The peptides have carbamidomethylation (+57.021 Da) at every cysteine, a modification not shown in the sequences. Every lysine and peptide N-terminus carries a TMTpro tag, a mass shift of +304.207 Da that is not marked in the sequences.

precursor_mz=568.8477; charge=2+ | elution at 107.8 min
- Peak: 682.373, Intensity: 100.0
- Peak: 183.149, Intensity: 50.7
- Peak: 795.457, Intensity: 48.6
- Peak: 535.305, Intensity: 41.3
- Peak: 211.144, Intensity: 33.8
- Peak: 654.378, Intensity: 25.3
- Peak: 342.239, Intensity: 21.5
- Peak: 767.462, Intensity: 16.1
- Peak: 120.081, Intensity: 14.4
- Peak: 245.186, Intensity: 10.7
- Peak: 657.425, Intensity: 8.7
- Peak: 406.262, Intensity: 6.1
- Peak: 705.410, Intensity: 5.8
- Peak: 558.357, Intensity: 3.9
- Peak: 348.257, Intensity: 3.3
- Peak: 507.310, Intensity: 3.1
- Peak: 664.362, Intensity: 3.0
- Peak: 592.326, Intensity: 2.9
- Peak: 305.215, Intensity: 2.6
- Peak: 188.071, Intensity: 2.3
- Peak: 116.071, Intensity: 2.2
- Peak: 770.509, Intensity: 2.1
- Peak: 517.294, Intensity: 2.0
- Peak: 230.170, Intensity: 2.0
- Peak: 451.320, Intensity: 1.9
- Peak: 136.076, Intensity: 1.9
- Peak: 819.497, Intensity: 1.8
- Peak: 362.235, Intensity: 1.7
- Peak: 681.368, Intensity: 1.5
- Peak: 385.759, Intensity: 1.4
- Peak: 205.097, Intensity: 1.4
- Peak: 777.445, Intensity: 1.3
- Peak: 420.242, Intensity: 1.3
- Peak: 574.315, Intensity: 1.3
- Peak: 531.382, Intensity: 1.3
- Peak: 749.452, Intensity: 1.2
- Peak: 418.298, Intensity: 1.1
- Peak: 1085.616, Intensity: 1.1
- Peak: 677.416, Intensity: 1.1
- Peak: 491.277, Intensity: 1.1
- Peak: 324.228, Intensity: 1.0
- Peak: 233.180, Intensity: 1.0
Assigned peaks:
- 245.186: y2
- 342.239: y3
- 406.262: b1
- 535.305: b2
- 682.373: b3
- 795.457: b4
- 324.228: y3-H2O
- 517.294: b2-H2O
- 664.362: b3-H2O
- 777.445: b4-H2O
- 507.310: a2
- 654.378: a3
- 767.462: a4
- 183.149: internal-IP-CO
- 211.144: internal-IP
- 120.081: imm. F
- 305.215: tag ion
Assignment: TEFIPLL 80%; TEFLPLL 15%
These differ only by I and L, which have the same mass.
Neutral mass: 1135.681 Da

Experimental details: The analysed material came from Rattus norvegicus. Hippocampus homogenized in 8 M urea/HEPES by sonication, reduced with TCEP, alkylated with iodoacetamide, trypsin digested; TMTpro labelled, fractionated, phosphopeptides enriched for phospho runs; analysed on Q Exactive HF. Sample details: material: hippocampus; time: young adult (8 weeks old at start); tmt mix: ethanol gavage and water gavage rats; fraction: 6. Peptides were produced with trypsin as the protease. Spectrometer: Q Exactive HF.